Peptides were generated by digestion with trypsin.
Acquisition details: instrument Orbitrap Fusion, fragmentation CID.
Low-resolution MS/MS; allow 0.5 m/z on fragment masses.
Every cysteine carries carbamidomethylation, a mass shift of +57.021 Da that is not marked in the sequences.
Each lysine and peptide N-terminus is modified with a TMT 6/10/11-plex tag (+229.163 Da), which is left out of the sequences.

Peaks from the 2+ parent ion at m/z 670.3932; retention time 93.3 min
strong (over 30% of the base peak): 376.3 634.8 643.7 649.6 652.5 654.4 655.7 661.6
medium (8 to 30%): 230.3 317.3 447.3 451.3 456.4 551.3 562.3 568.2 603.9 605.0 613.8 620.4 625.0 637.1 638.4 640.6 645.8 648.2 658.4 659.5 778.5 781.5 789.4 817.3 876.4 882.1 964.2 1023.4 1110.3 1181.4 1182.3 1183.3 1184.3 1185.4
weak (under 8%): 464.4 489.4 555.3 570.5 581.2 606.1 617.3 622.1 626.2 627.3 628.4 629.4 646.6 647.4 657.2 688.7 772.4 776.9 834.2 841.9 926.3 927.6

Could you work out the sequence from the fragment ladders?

The precursor at m/z 670.3932, charge 2+, has a neutral mass of 1338.772 Da.

Stepping through the y ions from the C-terminus, beginning from water plus a proton (19.018):
y1 376.3: +357.3 = K(+229.16)
y2 562.3: +186.0 = W
y4 789.4: +227.1 = possibly A + R, or L/I + N, or Q + V
y5 876.4: +87.0 = S
y6 1023.4: +147.0 = F
Intact peptide (MH+) less the final y ion: 316.4 = S with the terminal +229.16

Reading the b ions from the N-terminus, with a proton (1.007) as the start:
b1 317.3: +316.3 = S with the terminal +229.16
b2 464.4: +147.1 = F
b3 551.3: +86.9 = S
b5 778.5: +227.2 = possibly A + R, or L/I + N, or Q + V
MH+ less water exceeds the last b ion by 543.3, corresponding to possibly K(+229.16) + W

Partial sequence: SFS(227.2 Da)WK.

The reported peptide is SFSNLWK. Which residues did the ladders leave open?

- NL: calculated 227.127, observed 227.2
Total: 1338.770 Da calculated, 1338.772 Da from the precursor.

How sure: fairly confident, 95%
Peak labels: b1 at 317.3, y1 at 376.3, b2 at 464.4, b3 at 551.3, y2 at 562.3, y3-NH3 at 658.4, precursor-H2O^2 at 661.6, y4-NH3 at 772.4, b5 at 778.5, y4 at 789.4, y5 at 876.4, y6 at 1023.4